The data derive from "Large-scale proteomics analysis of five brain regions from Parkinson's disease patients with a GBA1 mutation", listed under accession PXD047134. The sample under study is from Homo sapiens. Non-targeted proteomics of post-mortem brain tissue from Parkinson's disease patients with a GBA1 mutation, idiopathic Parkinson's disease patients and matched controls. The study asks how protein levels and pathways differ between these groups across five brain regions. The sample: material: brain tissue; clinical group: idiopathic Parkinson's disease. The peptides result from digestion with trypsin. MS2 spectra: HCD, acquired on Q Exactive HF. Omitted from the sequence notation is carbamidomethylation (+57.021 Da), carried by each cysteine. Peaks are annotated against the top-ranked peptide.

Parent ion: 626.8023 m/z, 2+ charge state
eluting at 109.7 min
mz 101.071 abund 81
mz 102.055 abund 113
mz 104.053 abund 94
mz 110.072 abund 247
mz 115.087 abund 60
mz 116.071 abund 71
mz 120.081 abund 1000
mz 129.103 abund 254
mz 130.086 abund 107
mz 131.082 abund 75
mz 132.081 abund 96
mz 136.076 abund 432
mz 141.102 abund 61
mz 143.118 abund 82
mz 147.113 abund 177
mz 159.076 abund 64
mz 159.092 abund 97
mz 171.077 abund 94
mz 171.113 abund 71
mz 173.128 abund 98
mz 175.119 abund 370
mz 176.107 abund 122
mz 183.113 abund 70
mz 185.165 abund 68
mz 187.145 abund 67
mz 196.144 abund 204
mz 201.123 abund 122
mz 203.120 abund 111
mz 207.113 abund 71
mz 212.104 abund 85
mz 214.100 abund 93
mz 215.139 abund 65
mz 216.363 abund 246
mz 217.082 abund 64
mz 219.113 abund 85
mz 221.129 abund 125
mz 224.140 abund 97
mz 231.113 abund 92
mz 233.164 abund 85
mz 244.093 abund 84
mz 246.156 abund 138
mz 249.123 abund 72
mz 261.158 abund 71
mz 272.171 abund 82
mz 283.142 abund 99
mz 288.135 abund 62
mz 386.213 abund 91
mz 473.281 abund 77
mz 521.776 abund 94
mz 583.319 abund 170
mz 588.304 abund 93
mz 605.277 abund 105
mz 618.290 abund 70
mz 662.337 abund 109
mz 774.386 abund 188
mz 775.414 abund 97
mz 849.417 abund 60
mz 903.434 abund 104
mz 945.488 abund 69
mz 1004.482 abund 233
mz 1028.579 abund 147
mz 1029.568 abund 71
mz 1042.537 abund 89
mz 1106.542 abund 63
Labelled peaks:
Imm-E: 102.055
Imm-F: 120.081
Imm-W: 159.092
y1: 175.119
a2: 221.129
b2-H2O: 231.113
y2: 246.156
b2: 249.123
y4: 473.281
y5: 588.304
parent-NH3 2+: 618.290
y6: 774.386
y7: 903.434
y8: 1004.482
Matches:
1) FTTEWDNLAR	99%
Modifications: none
Calculated monoisotopic mass: 1251.5884 Da
Cleavages seen: 7 of 9
Protein: Nesprin-1 (SYNE1, Q8NF91)
Location: 4256-4265
Taxon: Homo sapiens
Order not shown by the fragments: F1-T2, N7-L8